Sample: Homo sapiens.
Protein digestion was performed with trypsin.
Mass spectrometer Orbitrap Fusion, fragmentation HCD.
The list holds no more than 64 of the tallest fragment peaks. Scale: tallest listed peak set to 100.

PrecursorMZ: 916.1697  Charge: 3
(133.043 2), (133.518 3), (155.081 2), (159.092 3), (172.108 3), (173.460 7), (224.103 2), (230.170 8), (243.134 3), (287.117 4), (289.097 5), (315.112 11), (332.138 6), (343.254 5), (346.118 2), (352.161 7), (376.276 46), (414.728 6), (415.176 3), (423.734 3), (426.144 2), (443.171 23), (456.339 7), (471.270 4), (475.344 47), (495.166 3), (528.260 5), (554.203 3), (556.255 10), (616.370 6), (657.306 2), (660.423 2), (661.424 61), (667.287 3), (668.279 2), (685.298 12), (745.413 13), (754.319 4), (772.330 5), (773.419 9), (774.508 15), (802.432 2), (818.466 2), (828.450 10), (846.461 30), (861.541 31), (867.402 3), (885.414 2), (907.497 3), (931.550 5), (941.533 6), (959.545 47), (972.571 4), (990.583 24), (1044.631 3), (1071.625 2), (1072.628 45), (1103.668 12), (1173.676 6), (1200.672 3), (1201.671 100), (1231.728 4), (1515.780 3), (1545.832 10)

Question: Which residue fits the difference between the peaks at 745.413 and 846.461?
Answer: Spacing 101.048 -> threonine (T), residue mass 101.048.

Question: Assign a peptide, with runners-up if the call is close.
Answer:
1) (tmt)-LLC(cam)ETLLEPGC(cam)QLESLWVK(tmt)	99%

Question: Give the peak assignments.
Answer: 376.276 = y1, 475.344 = y2, 661.424 = y3, 774.508 = y4, 861.541 = y5, 990.583 = y6, 1103.668 = y7, 1231.728 = y8, 1545.832 = y11, 773.419 = y11 2+, 343.254 = b1, 456.339 = b2, 616.370 = b3, 745.413 = b4, 846.461 = b5, 959.545 = b6, 1072.628 = b7, 1201.671 = b8, 1515.780 = b11, 972.571 = y6-H2O, 828.450 = b5-H2O, 941.533 = b6-H2O, 818.466 = a5, 931.550 = a6, 1044.631 = a7, 1173.676 = a8, 155.081 = int. PG, 243.134 = int. LE, 289.097 = int. C(cam)Q, 315.112 = int. PGC(cam), 346.118 = int. GC(cam)Q, 443.171 = int. PGC(cam)Q, 556.255 = int. PGC(cam)QL, 685.298 = int. PGC(cam)QLE, 133.043 = imm C(cam), 159.092 = imm W, 230.170 = whole tag

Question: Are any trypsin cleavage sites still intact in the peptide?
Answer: Zero missed sites.

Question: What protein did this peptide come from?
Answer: Ribonuclease inhibitor (RNH1, P13489), residues 303 to 321.

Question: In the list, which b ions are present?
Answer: b1, b2, b3, b4, b5, b6, b7, b8 and b11.

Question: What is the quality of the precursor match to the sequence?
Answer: The m/z should be 916.1690 in theory, so the error is +0.8 ppm.